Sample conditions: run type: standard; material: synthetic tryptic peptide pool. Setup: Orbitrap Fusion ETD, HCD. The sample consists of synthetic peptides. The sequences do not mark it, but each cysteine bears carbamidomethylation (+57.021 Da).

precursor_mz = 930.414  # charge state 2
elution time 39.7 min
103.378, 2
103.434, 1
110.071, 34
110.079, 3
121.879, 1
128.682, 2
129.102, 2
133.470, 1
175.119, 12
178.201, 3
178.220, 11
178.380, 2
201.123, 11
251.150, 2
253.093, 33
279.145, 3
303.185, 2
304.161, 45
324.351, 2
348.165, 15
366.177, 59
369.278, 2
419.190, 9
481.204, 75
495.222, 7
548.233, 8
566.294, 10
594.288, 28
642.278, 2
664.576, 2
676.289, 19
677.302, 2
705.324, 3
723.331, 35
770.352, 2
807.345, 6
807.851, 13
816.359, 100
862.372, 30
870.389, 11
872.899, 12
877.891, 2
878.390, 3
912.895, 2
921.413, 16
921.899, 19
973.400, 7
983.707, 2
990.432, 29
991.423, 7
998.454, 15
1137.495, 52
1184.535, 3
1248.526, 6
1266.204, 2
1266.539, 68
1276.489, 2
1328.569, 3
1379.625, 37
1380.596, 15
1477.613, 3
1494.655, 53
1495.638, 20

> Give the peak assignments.
175.119: y1, 304.161: y2, 419.190: y3, 548.233: y4, 676.289: y5, 862.372: y6, 990.432: y7, 1137.495: y8, 1266.539: y9, 1379.625: y10, 1494.655: y11, 816.359: y12^2, 872.899: y13^2, 366.177: b3, 481.204: b4, 594.288: b5, 723.331: b6, 998.454: b8, 1184.535: b9, 973.400: y7-17, 1248.526: y9-18, 1477.613: y11-17, 807.345: y12-18^2, 807.851: y12-17^2, 348.165: b3-18, 705.324: b6-18, 201.123: a2, 566.294: a5, 921.413: precursor-18^2, 921.899: precursor-17^2, 251.150: int(IH), 253.093: int(HD), 495.222: int(HDIE), 110.071: immonium H, 677.302: y5 M+1, 991.423: y7 M+1, 1495.638: y11 M+1

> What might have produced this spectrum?
  DIHDIEFQWQEDER | 0.99

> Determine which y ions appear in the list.
y1, y2, y3, y4, y5, y6, y7, y8, y9, y10, y11, y12 and y13.

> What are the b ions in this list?
b3, b4, b5, b6, b8 and b9.

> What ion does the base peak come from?
The ion observed at m/z 816.359 is y12^2. It represents the last 12 residues (HDIEFQWQEDER), charge 2+.